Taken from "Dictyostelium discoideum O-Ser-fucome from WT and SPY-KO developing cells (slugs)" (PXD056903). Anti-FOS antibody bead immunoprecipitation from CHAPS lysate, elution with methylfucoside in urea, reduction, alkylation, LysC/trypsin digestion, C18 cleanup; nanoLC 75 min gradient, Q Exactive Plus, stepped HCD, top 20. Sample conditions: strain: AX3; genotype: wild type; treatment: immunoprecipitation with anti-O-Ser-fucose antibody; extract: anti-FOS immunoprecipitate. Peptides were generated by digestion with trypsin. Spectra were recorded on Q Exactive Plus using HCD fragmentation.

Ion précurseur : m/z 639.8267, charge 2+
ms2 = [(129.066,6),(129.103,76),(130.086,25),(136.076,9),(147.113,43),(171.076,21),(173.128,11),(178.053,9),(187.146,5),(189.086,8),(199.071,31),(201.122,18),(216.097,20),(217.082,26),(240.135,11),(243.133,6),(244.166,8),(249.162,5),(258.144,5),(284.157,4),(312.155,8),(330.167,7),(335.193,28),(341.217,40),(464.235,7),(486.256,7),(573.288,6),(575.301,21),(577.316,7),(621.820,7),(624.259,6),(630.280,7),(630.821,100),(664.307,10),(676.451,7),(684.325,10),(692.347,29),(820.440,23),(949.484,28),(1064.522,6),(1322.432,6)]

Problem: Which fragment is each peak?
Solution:
- y1 +K, 147.113
- y3 +ST, 335.193
- y4 +E, 464.235
- y5 +I, 577.316
- y6 +D, 692.347
- y7 +K, 820.440
- y8 +E, 949.484
- y10 2+ +SI, 575.301
- b2 +ES, 217.082
- b3 +I, 330.167
- y1-H2O, 129.103
- y1-NH3, 130.086
- b2-H2O, 199.071
- b3-H2O, 312.155
- b6-H2O, 684.325
- a2, 189.086
- p-H2O 2+, 630.821
- int. SI-CO, 173.128
- int. SI, 201.122
- int. EK-H2O, 240.135
- int. IE, 243.133
- int. EK, 258.144
- int. IEKD, 486.256

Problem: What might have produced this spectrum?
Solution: ESIEKDIESTK - firm